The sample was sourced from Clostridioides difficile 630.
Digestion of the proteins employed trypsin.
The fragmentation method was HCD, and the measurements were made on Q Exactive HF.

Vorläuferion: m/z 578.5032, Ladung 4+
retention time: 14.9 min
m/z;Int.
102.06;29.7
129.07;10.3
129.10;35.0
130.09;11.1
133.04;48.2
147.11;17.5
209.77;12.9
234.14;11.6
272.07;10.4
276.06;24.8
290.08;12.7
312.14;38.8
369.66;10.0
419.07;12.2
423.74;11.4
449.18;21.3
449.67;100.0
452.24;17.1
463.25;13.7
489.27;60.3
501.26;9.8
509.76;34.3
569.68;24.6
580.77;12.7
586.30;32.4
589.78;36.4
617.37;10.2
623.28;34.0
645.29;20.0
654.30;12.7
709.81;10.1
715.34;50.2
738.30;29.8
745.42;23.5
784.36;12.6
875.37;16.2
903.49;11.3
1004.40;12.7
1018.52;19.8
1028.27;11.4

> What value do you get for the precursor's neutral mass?
Mass (neutral) 2309.984 Da, computed as (m/z − 1.00728) × 4.

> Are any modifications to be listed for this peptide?
Yes. To be listed: carbamidomethylation on C7, carbamidomethylation on C10 and deamidation on N11.

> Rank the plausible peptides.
{"VNRSEEC(cam)EEC(cam)N(deam)GTGAKPGTSK": "99%"}

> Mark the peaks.
y5 489.27
b6 715.34
immonium C(cam) 133.04
y12++ 589.78
y1-H2O 129.10
y11++ 509.76
b5 586.30
immonium E 102.06
C(cam)N(deam) internal 276.06
y8 745.42
y13-H2O++ 645.29
y11 1018.52
y1 147.11
y10++ 452.24
b7 875.37
b8 1004.40
y12-H2O++ 580.77
y13++ 654.30
EC(cam) internal 290.08
y2 234.14
y9++ 423.74
y10 903.49
y1-NH3 130.09
EC(cam)-H2O internal 272.07
GA internal 129.07
y6 617.37
y14-H2O++ 709.81

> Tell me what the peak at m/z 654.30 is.
m/z 654.30 is assigned as y13++, that is, the last 13 residues (ECNGTGAKPGTSK), charge 2+.

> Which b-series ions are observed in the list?
b5, b6, b7 and b8.

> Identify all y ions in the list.
y1, y2, y5, y6, y8, y9, y10, y11, y12 and y13.

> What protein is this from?
Chaperone protein DnaJ (dnaJ, Q182E7), residues 148 to 168.